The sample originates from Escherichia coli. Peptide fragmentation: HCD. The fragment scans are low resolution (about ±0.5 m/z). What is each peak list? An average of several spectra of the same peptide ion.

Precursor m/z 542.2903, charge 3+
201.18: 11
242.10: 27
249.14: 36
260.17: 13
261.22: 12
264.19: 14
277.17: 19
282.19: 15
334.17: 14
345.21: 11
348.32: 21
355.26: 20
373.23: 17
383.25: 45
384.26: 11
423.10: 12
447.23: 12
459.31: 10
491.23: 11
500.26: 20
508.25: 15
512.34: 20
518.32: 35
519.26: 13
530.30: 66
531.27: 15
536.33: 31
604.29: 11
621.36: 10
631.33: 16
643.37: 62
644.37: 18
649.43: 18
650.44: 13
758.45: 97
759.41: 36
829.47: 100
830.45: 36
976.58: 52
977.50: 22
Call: YLSTALFADL[Label:13C(6)]FTEK [very high]
Bond coverage: 6 of 13
Protein: Cysteine synthase A (cysK, P0ABK5)
Position in protein: 306-319
Taxon: Escherichia coli
Fragment ions: y7 829.47, y6 758.45, y5 643.37, y8 976.58, y7 M+1 830.45, y6 M+1 759.41, a2 249.14, b5-H2O 518.32, b5 536.33, y8 M+1 977.50, b2 277.17, y5 M+1 644.37, b6 649.43, y11++ or b6-H2O 631.33, b5-H2O M+1 519.26, b4-H2O 447.23, a6 621.36